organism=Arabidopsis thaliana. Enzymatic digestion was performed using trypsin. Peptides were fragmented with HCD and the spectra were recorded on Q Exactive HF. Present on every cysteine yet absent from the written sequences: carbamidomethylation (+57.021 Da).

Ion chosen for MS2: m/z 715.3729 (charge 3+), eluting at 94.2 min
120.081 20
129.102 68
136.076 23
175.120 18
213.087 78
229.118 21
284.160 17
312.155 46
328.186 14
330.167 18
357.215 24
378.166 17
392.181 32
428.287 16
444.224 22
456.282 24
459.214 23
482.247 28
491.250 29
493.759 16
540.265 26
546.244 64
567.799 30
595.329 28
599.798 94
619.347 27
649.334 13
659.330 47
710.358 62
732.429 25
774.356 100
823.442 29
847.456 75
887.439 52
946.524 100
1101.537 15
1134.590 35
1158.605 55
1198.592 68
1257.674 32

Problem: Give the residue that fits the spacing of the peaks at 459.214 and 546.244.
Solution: Gap: 87.030 | Match: serine (S) | Residue mass: 87.032

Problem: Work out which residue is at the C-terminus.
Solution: R, arginine.

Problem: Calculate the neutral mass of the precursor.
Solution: 2143.097 Da, i.e. (m/z − 1.00728) × 3.

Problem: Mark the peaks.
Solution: 136.076 -> imm Y, 175.120 -> y1, 213.087 -> int. PD, 229.118 -> int. LD, 312.155 -> int. DVP, 328.186 -> int. LDV, 330.167 -> y5^2, 357.215 -> b3, 378.166 -> int. DVY, 392.181 -> int. YID, 428.287 -> a4, 444.224 -> y7^2, 456.282 -> b4, 459.214 -> y3, 482.247 -> y4-64, 491.250 -> int. LDVY, 493.759 -> y8^2, 540.265 -> int. PDVID, 546.244 -> y4, 567.799 -> y10-64^2, 595.329 -> y5-64, 599.798 -> y10^2, 619.347 -> b5, 649.334 -> y11^2, 659.330 -> y5, 710.358 -> y6-64, 732.429 -> b6, 774.356 -> y6, 823.442 -> y7-64, 847.456 -> b7, 887.439 -> y7, 946.524 -> b8, 1101.537 -> y9, 1134.590 -> y10-64, 1158.605 -> b10, 1198.592 -> y10, 1257.674 -> b11

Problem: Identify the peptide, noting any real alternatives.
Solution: KLDVYIDVPDVIDISHM(+15.99)R 99%

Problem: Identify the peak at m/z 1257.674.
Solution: At m/z 1257.674 the ion is b11, which denotes the first 11 residues (KLDVYIDVPDV), charge 1+.

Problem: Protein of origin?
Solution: Ubiquitin carboxyl-terminal hydrolase 14 (UBP14, Q8L6Y1), residues 570 to 587 (shared; other genes: 3).

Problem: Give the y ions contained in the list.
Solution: y1, y3, y4, y5, y6, y7, y8, y9, y10 and y11.

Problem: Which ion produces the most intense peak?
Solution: The peak at m/z 946.524 is b8: the first 8 residues (KLDVYIDV), charge 1+.